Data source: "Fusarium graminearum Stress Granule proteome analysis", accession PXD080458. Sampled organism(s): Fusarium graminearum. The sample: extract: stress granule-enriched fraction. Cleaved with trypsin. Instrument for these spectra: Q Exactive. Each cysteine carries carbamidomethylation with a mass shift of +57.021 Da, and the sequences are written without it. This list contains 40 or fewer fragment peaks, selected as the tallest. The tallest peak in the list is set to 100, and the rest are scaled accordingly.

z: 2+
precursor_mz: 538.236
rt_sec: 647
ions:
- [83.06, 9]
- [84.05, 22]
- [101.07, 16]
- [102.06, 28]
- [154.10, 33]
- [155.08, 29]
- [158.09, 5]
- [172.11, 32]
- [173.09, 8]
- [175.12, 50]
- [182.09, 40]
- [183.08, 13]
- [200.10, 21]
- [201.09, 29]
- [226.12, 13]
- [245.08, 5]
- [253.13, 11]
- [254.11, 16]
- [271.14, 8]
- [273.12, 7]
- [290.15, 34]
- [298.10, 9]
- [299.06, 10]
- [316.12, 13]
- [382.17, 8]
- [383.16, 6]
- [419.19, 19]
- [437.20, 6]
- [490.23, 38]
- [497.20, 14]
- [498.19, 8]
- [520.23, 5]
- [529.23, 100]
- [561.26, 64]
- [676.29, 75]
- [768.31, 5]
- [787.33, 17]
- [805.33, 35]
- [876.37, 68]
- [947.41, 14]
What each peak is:
175.12,y1
290.15,y2
419.19,y3
490.23,y4
561.26,y5
676.29,y6
805.33,y7
876.37,y8
947.41,y9
200.10,b2
271.14,b3
158.09,y1-NH3
273.12,y2-NH3
787.33,y7-H2O
182.09,b2-H2O
183.08,b2-NH3
253.13,b3-H2O
254.11,b3-NH3
382.17,b4-H2O
383.16,b4-NH3
497.20,b5-H2O
498.19,b5-NH3
101.07,a1
172.11,a2
529.23,parent-H2O 2+
173.09,internal AE-CO
201.09,internal AE
245.08,internal ED
298.10,internal AED-H2O
316.12,internal AED
84.05,E-H2O immonium
102.06,E immonium
Assignment: QAAEDAAEDR, 99%
Modified residues: none; Molecular formula: C41H66N14O20; Bonds covered: 9 of 9; Neutral mass: 1074.457 Da; Residues whose order the peaks leave open: none